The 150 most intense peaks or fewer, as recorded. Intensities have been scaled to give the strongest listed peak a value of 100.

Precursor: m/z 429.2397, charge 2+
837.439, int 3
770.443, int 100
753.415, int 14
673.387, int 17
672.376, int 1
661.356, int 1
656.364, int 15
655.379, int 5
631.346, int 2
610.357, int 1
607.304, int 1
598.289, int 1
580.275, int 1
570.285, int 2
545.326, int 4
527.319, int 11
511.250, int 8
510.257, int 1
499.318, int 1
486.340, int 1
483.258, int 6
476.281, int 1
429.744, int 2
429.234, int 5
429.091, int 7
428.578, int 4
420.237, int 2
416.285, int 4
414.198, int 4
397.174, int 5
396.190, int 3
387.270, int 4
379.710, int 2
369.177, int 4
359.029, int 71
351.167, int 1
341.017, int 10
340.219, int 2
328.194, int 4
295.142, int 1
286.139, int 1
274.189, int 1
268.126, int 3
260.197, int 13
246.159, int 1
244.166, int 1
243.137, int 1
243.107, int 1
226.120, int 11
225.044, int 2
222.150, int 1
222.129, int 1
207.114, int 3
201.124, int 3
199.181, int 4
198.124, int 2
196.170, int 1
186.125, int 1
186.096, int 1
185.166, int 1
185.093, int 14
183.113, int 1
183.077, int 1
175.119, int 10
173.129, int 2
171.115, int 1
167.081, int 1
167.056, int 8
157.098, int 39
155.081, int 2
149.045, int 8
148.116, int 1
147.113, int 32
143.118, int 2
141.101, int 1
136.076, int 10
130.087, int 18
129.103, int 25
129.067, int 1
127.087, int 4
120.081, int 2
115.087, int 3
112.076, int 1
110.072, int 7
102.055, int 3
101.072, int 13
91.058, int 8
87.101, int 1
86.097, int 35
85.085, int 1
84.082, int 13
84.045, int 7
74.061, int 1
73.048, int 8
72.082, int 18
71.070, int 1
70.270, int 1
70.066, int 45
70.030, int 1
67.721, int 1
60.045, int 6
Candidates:
- SPQT(+27.99)GVIK | high
Bond coverage: 6 of 7
From protein: Uncharacterized protein (SMACR_01282, A0A8S8ZXI4)
Precursor neutral mass: 856.465 Da
Stretches of unproven order: G5-V6
Explained peaks:
a1	60.045
immonium P	70.066
immonium P 13C	71.070
immonium V	72.082
immonium Q-NH3	84.045
immonium K-NH3	84.082
immonium K-NH3 13C	85.085
immonium L/I	86.097
immonium L/I 13C	87.101
immonium Q	101.072
y1-H2O	129.103
y1-NH3	130.087
y1	147.113
y1 13C	148.116
a2	157.098
b2-H2O	167.081
b2	185.093
b2 13C	186.096
int. PQ-CO	198.124
int. PQ	226.120
y2	260.197
int. T(+27.99)GV	286.139
b3-H2O	295.142
y6-H2O++	328.194
int. QT(+27.99)GV	414.198
y4	416.285
p-H2O++	420.237
int. PQT(+27.99)GV	511.250
y5-H2O	527.319
y5	545.326
b6-H2O	580.275
b6	598.289
y6-H2O	655.379
y6-NH3	656.364
y6	673.387
y7-NH3	753.415
y7	770.443

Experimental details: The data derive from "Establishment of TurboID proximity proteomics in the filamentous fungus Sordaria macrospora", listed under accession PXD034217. Species: Sordaria macrospora. Enzyme: trypsin. Acquisition was done on Q Exactive HF. The software merged each recognised isotope cluster into one peak at charge 1.